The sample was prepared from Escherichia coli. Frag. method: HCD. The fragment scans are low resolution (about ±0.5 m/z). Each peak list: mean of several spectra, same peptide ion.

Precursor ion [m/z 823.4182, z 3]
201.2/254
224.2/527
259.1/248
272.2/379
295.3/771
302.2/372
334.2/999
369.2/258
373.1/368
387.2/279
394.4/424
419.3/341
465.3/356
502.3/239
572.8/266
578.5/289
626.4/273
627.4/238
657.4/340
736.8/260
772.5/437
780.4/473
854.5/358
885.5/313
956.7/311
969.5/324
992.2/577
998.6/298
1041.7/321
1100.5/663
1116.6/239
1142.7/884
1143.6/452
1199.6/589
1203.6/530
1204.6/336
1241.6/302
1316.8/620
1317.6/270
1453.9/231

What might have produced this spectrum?
AISDVADQQSHLSFDEFL(+6.02)AVAAK [near certain, 99%]

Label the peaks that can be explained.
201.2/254 y2-17
224.2/527 n/a
259.1/248 n/a
272.2/379 b3
295.3/771 n/a
302.2/372 n/a
334.2/999 n/a
369.2/258 b4-18
373.1/368 n/a
387.2/279 b4
394.4/424 n/a
419.3/341 n/a
465.3/356 n/a
502.3/239 n/a
572.8/266 n/a
578.5/289 y6
626.4/273 n/a
627.4/238 n/a
657.4/340 n/a
736.8/260 n/a
772.5/437 n/a
780.4/473 n/a
854.5/358 y8
885.5/313 n/a
956.7/311 y17^2
969.5/324 y9
992.2/577 y18^2
998.6/298 n/a
1041.7/321 y19^2
1100.5/663 n/a
1116.6/239 y10
1142.7/884 y21^2
1143.6/452 n/a
1199.6/589 y22^2
1203.6/530 y11
1204.6/336 y11 isotope
1241.6/302 n/a
1316.8/620 y12
1317.6/270 y12 isotope
1453.9/231 y13

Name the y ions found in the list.
y6, y8, y9, y10, y11, y12, y13, y17, y18, y19, y21 and y22.

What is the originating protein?
5'-methylthioadenosine/S-adenosylhomocysteine nucleosidase (mtnN, P0AF12), residues 194 to 216.

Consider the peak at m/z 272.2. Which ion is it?
Ion b3 is the peak at m/z 272.2: the first 3 residues (AIS), charge 1+.

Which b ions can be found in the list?
b3 and b4.